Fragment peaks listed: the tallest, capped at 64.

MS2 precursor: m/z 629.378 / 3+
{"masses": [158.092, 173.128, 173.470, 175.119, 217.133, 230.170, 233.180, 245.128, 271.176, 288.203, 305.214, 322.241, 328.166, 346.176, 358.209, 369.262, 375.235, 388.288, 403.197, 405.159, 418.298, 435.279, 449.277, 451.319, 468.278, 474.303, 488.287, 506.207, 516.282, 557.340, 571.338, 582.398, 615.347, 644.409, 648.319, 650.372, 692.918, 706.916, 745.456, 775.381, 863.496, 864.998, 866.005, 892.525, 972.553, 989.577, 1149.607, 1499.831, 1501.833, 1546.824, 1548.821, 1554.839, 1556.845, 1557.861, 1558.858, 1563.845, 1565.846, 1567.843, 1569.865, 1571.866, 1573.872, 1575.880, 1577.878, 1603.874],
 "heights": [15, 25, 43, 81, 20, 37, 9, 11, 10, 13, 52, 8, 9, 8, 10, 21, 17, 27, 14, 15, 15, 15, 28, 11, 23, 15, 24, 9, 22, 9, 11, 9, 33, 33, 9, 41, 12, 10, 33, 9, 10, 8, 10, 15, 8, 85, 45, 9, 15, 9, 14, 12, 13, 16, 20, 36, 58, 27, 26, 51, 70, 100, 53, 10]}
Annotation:
  158.09 y(1)-NH3
  175.12 y(1)
  271.18 y(2)-NH3
  288.20 y(2)
  305.21 intact tag
  328.17 internal PFT-H2O
  346.18 internal PFT
  358.21 y(3)-NH3
  369.26 b(1)^2
  375.24 y(3)
  403.20 internal PFTG
  405.16 internal C[+57.0215]PF
  449.28 b(2)^2
  474.30 y(4)
  506.21 internal C[+57.0215]PFT
  516.28 internal PFTGL
  571.34 b(4)^2
  615.35 internal PFTGLV
  644.41 y(6)
  650.37 b(6)^2
  706.92 b(7)^2
  745.46 y(7)
  892.53 y(8)
  972.55 y(9)-NH3
  989.58 y(9)
  1149.61 y(10)
Peptide matches:
* [+304.2054]-K[+304.2054]C[+57.0215]PFTGLVSIR	confident
Elemental formula: C71[13C]14H144N22[15N]2O21S | Calculated monoisotopic mass: 1885.1069 Da | Explained intensity: 42% | Backbone bonds with an ion: 10 of 10 | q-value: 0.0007 | From protein: Small ribosomal subunit protein uS17A (RPS11A, P0CX47) | Organism: Saccharomyces cerevisiae

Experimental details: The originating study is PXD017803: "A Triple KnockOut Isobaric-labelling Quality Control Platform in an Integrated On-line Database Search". The analysed material came from Saccharomyces cerevisiae. The digesting enzyme was trypsin. The fragments were produced by HCD.